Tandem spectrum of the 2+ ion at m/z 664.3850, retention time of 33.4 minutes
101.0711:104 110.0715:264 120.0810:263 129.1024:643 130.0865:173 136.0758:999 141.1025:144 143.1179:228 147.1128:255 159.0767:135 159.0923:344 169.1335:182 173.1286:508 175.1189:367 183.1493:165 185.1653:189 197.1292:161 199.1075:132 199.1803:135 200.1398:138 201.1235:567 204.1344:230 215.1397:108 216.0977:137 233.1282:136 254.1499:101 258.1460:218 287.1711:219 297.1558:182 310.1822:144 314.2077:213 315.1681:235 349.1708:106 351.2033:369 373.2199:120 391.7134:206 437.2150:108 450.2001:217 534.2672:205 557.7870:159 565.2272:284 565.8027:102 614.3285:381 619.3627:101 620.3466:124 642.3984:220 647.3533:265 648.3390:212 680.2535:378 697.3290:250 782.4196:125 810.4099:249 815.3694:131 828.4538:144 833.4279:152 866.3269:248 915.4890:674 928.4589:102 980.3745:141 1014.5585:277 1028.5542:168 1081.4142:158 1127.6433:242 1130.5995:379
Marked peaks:
915.4890 → y8
201.1235 → b2
173.1286 → a2
175.1189 → y1
1014.5585 → y9
1127.6433 → y10
642.3984 → y6
314.2077 → b3
828.4538 → y7
373.2199 → y3
Possible sequences:
  TVLVSE[+57.0215]GIVTPR [likely]

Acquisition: The biological material was derived from Equus caballus. Sample details: material: embryo (conceptus). The digestion used trypsin. Setup: Q Exactive HF, HCD.